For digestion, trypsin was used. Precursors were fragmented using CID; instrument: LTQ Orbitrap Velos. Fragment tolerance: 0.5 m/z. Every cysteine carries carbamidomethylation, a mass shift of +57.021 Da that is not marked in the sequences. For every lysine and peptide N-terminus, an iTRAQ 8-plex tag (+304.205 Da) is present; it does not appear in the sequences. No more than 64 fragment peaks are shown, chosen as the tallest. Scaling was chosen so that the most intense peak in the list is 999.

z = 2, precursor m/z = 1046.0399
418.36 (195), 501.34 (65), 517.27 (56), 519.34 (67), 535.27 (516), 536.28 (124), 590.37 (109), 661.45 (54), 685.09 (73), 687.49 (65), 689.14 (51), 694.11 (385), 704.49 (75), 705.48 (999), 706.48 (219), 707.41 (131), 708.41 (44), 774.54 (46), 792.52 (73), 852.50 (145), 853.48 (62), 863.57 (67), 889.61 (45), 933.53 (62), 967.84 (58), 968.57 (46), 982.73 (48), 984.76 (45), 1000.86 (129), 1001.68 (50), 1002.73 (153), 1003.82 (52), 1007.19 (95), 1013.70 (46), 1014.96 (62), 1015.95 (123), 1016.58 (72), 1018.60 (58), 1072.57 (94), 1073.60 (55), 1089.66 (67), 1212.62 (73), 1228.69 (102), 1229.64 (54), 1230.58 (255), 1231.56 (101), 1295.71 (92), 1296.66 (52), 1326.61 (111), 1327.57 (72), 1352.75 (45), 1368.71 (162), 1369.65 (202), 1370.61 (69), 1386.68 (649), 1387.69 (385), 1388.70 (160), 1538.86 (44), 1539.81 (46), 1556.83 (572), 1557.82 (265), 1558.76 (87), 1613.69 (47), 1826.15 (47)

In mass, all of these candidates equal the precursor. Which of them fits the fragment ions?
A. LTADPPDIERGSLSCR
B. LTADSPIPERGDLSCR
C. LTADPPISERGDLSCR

Chosen: B (LTADSPIPERGDLSCR). Series b and y, matched ions: 10 for A, 15 for B and 11 for C.

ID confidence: confident
Interpreted peaks: b1 (418.36), b2-H2O (501.34), y4-H2O (517.27), b2 (519.34), y4 (535.27), y4 isotope (536.28), b3 (590.37), b4-H2O (687.49), y12 2+ (694.11), b4 (705.48), b4 isotope (706.48), b5-H2O (774.54), b5 (792.52), y7 (863.57), b6 (889.61), b7 (1002.73), b7 isotope (1003.82), y9-NH3 (1072.57), y9-NH3 isotope (1073.60), y9 (1089.66), b9 (1228.69), b9 isotope (1229.64), y12-H2O (1368.71), y12-NH3 (1369.65), y12-NH3 isotope (1370.61), y12 (1386.68), y12 isotope (1387.69), b12-H2O (1538.86), b12-NH3 (1539.81), b12 (1556.83), b12 isotope (1557.82)